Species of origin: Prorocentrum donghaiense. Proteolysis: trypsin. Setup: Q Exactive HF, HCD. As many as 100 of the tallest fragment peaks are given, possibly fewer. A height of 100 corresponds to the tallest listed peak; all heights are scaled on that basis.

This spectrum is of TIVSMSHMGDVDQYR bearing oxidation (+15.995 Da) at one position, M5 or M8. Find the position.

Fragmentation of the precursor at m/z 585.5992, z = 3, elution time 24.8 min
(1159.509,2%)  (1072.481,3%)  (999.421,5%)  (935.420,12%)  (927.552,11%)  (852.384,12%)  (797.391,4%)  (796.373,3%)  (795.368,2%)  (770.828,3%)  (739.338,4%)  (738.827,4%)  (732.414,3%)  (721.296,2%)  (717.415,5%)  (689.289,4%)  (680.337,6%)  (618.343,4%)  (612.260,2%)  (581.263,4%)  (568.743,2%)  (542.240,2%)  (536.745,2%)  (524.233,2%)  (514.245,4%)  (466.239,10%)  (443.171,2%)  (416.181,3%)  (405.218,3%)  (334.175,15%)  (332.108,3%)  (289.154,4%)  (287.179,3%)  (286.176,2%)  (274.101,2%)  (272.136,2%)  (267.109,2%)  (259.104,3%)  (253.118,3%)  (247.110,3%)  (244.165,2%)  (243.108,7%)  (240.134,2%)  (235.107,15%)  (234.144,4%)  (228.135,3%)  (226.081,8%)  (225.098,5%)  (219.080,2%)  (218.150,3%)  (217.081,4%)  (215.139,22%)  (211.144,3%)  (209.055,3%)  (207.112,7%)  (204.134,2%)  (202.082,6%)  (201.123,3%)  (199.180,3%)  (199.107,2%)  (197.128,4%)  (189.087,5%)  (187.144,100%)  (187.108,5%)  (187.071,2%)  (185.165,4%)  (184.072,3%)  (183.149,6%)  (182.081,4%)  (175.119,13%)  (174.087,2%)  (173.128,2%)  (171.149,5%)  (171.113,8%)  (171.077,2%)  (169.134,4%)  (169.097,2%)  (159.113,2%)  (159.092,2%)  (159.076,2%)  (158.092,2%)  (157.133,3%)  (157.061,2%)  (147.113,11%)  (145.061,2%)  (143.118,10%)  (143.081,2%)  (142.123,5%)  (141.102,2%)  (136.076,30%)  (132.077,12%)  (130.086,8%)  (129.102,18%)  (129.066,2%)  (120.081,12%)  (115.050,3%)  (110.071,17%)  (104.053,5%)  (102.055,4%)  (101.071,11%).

Fits M8, not M5: y9^2+ at 568.743, y10^2+ at 612.260 and y8 at 999.421. The site is M8, and the peptide is written TIVSMSHM[+15.9949]GDVDQYR.

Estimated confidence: 0.99
Peak annotations: 101.071 imm(Q), 104.053 imm(M), 110.071 imm(H), 136.076 imm(Y), 158.092 y1-17, 175.119 y1, 187.144 a2, 197.128 b2-18, 215.139 b2, 443.171 internal SMSH, 466.239 y3, 536.745 y9-64^2+, 568.743 y9^2+, 581.263 y4, 612.260 y10^2+, 680.337 y5, 721.296 y12^2+, 738.827 y13-64^2+, 770.828 y13^2+, 795.368 y6, 852.384 y7, 935.420 y8-64, 999.421 y8, 1072.481 y9-64, 1159.509 y10-64